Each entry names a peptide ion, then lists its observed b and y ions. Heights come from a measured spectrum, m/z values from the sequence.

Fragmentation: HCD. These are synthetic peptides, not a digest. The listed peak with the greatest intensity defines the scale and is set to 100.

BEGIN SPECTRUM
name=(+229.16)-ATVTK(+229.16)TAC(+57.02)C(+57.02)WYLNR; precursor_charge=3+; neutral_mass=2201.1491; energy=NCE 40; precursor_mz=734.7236
175.1190[100%] y(1)
289.1619[16%] y(2)
301.2073[40%] b(1)
402.2550[54%] b(2)
480.3181[19%] b(5)²⁺
501.3234[29%] b(3)
530.8420[21%] b(6)²⁺
565.3093[18%] y(4)
566.3605[23%] b(7)²⁺
602.3711[16%] b(4)
646.3759[36%] b(8)²⁺
726.3912[63%] b(9)²⁺
751.3886[19%] y(5)
819.4308[23%] b(10)²⁺
851.4238[10%] y(11)²⁺
900.9625[20%] b(11)²⁺
911.4193[15%] y(6)
951.4818[15%] y(13)²⁺
1014.5260[15%] b(13)²⁺
1071.4498[21%] y(7)
1142.4869[22%] y(8)
1243.5347[31%] y(9)
END SPECTRUM

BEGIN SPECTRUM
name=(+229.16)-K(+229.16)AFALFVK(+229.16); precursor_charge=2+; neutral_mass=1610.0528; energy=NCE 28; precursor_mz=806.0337
376.2757[2%] y(1)
587.4281[1%] b(1)
805.5336[27%] b(3)
806.5338[100%] y(5)
END SPECTRUM

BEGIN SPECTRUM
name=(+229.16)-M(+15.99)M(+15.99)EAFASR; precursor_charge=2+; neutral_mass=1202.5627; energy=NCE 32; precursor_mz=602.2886
175.1190[100%] y(1)
262.1510[11%] y(2)
333.1881[6%] y(3)
377.2056[29%] b(1)
480.2565[12%] y(4)
551.2936[93%] y(5)
653.2836[28%] b(3)
680.3362[29%] y(6)
724.3207[33%] b(4)
827.3716[23%] y(7)
871.3891[37%] b(5)
942.4263[32%] b(6)
1029.4583[20%] b(7)
END SPECTRUM